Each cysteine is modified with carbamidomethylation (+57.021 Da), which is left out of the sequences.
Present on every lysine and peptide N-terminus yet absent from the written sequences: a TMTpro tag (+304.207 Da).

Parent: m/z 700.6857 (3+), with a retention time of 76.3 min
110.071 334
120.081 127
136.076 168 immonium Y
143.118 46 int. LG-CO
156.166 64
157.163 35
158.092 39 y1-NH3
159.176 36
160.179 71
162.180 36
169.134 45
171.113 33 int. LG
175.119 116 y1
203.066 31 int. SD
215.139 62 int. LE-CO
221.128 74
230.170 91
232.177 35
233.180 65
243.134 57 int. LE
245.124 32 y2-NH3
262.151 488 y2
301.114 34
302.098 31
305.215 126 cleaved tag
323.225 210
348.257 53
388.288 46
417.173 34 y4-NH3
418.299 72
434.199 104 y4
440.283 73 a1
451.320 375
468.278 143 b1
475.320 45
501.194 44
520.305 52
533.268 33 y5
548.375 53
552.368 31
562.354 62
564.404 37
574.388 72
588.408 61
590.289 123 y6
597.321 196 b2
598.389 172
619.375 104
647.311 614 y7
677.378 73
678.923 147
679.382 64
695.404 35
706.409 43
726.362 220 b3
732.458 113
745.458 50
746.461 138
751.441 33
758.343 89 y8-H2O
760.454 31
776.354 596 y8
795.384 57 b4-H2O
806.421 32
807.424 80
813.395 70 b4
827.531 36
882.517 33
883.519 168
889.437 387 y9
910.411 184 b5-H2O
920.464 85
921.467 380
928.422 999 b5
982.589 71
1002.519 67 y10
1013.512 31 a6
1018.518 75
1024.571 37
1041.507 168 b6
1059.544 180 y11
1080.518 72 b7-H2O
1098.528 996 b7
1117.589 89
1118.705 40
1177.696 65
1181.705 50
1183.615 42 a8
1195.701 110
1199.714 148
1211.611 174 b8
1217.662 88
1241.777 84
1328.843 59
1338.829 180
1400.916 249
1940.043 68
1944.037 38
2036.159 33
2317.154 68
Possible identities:
1) YEESDLGLLEGGVGDSR [very high, 99%]
PTMs: only the fixed ones | Calculated mass: 2099.0343 Da | Mass error: +0.4 ppm | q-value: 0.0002 | Neutral mass: 2099.035 Da | Order not fixed by the main ion series: G14-D15

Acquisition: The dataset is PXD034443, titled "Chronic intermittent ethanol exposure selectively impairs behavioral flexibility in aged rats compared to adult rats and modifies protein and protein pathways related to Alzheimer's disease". Organism: Rattus norvegicus. Sample conditions: material: hippocampus; time: aged (70 weeks old at start); tmt mix: ethanol gavage and water gavage rats; fraction: 10. The enzyme used for digestion was trypsin. The mass spectrometer used for acquisition was Q Exactive HF.